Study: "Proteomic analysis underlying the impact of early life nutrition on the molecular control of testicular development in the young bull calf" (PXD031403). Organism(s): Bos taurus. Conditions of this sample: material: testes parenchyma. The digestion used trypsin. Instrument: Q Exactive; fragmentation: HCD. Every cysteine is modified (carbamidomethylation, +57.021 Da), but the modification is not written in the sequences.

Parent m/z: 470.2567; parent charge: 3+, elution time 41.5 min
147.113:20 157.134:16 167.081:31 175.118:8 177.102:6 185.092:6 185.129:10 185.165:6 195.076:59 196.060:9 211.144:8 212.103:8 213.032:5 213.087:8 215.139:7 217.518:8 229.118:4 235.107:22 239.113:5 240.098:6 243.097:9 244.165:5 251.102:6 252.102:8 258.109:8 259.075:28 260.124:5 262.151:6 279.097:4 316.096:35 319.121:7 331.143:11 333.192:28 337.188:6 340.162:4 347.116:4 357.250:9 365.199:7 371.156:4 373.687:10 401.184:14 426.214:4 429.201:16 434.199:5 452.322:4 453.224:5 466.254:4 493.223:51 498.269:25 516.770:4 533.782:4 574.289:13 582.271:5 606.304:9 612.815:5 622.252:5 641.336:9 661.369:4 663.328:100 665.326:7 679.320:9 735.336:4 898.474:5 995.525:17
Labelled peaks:
175.118 → y1
262.151 → y2
641.336 → y5
898.474 → y8
995.525 → y9
498.269 → y9++
533.782 → y10++
612.815 → y12++
185.129 → b2
157.134 → a2
Assignment: LAGTAPSGIHLESR
Estimated confidence: 0.90
Other candidates: none
Molecular formula: C60H101N19O20; Matched intensity: 13%; Source protein: Solute carrier family 52, riboflavin transporter, member 3 (SLC52A3, Q5E9R1); Residues: 199-212; Taxon: Bos taurus; Precursor neutral mass: 1407.748 Da; Residues whose order the peaks leave open: L1-A2, G3-T4, S7-I9, H10-E12